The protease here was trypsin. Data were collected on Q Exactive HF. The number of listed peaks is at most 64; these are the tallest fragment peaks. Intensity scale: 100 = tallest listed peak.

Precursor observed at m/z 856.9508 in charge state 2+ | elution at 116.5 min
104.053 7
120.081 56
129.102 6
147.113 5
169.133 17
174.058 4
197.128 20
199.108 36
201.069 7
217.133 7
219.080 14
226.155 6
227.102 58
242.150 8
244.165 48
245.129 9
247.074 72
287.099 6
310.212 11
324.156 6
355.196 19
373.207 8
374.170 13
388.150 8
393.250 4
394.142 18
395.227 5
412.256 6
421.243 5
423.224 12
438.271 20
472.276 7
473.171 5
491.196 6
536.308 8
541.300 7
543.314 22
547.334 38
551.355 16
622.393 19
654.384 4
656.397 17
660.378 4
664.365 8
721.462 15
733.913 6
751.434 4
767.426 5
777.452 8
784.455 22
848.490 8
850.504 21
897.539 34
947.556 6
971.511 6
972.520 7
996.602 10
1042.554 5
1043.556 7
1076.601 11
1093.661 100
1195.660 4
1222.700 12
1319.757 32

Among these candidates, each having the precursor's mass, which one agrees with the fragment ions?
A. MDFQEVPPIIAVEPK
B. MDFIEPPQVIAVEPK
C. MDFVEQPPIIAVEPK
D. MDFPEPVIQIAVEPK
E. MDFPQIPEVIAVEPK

D fits best.

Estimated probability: 99%
Annotated peaks: 104.053 -> imm(M), 120.081 -> imm(F), 129.102 -> y1-H2O, 147.113 -> y1, 169.133 -> int PV-CO, 197.128 -> int PV, 199.108 -> int PE-CO, 217.133 -> int FP-CO, 219.080 -> a2, 226.155 -> y2-H2O, 227.102 -> int PE, 242.150 -> int IQ, 244.165 -> y2, 245.129 -> int FP, 247.074 -> b2, 310.212 -> int PVI, 324.156 -> int PEP, 355.196 -> y3-H2O, 373.207 -> y3, 374.170 -> int FPE, 394.142 -> b3, 412.256 -> int QIAV, 423.224 -> int PEPV, 438.271 -> int PVIQ, 472.276 -> y4, 491.196 -> b4, 536.308 -> int PEPVI, 543.314 -> y5, 547.334 -> y10++, 551.355 -> int PVIQI, 622.393 -> int PVIQIA, 656.397 -> y6, 660.378 -> y12++, 664.365 -> int PEPVIQ, 733.913 -> y13++, 767.426 -> y7-NH3, 784.455 -> y7, 897.539 -> y8, 996.602 -> y9, 1093.661 -> y10, 1222.700 -> y11, 1319.757 -> y12